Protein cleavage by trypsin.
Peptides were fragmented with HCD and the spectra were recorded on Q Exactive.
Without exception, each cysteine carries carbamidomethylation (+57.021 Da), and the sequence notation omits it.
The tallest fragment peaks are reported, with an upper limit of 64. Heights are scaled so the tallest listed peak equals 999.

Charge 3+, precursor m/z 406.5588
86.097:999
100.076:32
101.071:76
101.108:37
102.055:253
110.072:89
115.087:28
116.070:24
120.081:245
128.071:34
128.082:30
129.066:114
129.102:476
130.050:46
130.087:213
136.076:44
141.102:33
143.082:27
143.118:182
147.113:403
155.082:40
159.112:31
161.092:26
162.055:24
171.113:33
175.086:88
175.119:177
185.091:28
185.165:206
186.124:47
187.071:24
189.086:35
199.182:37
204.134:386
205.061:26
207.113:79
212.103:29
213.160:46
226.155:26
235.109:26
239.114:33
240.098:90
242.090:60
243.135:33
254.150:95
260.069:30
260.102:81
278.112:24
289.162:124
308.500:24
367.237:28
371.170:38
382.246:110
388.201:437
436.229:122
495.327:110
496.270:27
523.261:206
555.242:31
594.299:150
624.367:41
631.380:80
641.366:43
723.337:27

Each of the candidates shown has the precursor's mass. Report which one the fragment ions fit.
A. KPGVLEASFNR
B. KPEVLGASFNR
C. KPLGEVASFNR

Best fit: A

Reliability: 0.99
Assigned peaks: 86.097 (imm L/I); 101.108 (a1); 102.055 (imm E); 120.081 (imm F); 175.119 (y1); 226.155 (b2); 254.150 (int. PGV); 289.162 (y2); 382.246 (b4); 436.229 (y3); 495.327 (b5); 523.261 (y4); 594.299 (y5); 624.367 (b6); 723.337 (y6)